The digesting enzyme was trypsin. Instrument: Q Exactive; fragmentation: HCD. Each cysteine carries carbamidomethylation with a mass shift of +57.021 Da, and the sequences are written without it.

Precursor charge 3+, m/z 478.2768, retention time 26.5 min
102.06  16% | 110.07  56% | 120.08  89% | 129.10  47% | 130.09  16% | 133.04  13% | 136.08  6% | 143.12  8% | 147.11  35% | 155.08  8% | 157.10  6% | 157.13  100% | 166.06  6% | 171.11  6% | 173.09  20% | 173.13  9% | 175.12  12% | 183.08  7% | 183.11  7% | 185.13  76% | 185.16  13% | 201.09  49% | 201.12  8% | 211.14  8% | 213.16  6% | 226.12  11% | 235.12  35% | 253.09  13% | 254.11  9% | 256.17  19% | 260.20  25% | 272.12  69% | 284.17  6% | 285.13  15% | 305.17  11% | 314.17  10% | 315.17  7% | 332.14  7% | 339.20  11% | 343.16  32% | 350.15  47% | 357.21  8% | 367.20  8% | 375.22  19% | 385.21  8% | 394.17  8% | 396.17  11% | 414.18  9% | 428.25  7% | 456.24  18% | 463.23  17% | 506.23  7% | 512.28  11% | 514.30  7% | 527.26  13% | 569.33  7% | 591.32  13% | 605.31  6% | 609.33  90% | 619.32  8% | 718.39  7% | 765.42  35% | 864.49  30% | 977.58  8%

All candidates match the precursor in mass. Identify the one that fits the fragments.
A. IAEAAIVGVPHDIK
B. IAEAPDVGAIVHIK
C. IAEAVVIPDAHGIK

Pick A, IAEAAIVGVPHDIK. Matched b and y fragment ions: 14 for A, 5 for B and 5 for C.

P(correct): 0.99
Ion assignments:
147.11 y1 +K
260.20 y2 +I
375.22 y3 +D
512.28 y4 +H
609.33 y5 +P
305.17 y5^2+
765.42 y7 +GV
864.49 y8 +V
977.58 y9 +I
185.13 b2 +IA
314.17 b3 +E
385.21 b4 +A
456.24 b5 +A
569.33 b6 +I
129.10 y1-H2O
130.09 y1-NH3
357.21 y3-H2O
591.32 y5-H2O
367.20 b4-H2O
157.13 a2
428.25 a5
157.10 internal VG
173.09 internal AE-CO
183.08 internal AE-H2O
185.16 internal IV-CO
201.09 internal AE
213.16 internal IV
235.12 internal PH
253.09 internal HD
254.11 internal AEA-H2O
256.17 internal AAI
272.12 internal AEA
343.16 internal AEAA
350.15 internal PHD
463.23 internal PHDI
102.06 Imm-E
110.07 Imm-H